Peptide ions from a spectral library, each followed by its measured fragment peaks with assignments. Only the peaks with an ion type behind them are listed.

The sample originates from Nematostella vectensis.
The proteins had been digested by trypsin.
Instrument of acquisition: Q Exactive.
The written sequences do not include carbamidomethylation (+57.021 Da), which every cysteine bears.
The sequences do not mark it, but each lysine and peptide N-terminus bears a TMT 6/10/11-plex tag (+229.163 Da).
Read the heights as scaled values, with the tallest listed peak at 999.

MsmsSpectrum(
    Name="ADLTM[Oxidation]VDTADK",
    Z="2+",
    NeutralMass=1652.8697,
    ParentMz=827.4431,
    msms=[(230.1697, 999, "whole tag"), (273.2117, 143, "a1"), (301.2066, 211, "b1"), (376.2750, 919, "y1"), (388.2386, 140, "a2"), (416.2335, 769, "b2"), (491.3017, 128, "y2"), (501.3221, 55, "a3"), (529.3173, 206, "b3"), (562.3385, 124, "y3"), (602.3711, 86, "a4"), (630.3652, 221, "b4"), (663.3859, 325, "y4"), (713.4023, 113, "b5-CH4SO"), (778.4113, 142, "y5"), (795.4407, 259, "precursor-CH4SO++"), (812.4699, 51, "b6-CH4SO"), (818.9350, 88, "precursor-NH3++"), (877.4783, 86, "y6"), (927.4971, 199, "b7-CH4SO"), (960.5169, 85, "y7-CH4SO"), (1061.5681, 78, "y8-CH4SO"), (1174.6488, 60, "y9-CH4SO"), (1214.6067, 83, "b10-CH4SO")]
)
Estimated probability: 0.99

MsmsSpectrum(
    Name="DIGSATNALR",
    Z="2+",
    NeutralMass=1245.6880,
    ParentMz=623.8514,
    msms=[(112.0868, 103, "imm. R-NH3"), (158.0917, 210, "y1-NH3"), (175.1182, 999, "y1"), (216.0968, 71, "int TN"), (230.1692, 736, "whole tag"), (287.1334, 45, "int ATN"), (342.2118, 48, "y3-NH3"), (345.1956, 617, "b1"), (359.2384, 60, "y3"), (456.2548, 57, "y4-NH3"), (458.2788, 134, "b2"), (515.3009, 91, "b3"), (574.3322, 58, "y5"), (584.3209, 68, "b4-H2O"), (645.3688, 70, "y6"), (655.3566, 49, "b5-H2O"), (673.3690, 260, "b5"), (732.3958, 55, "y7"), (756.4048, 96, "b6-H2O"), (774.4164, 175, "b6"), (789.4175, 317, "y8"), (860.4634, 51, "a7"), (870.4496, 140, "b7-H2O"), (888.4578, 288, "b7"), (902.5006, 606, "y9"), (931.5013, 64, "a8"), (941.4850, 55, "b8-H2O"), (959.4973, 340, "b8"), (1072.5811, 83, "b9")]
)
Estimated probability: 0.99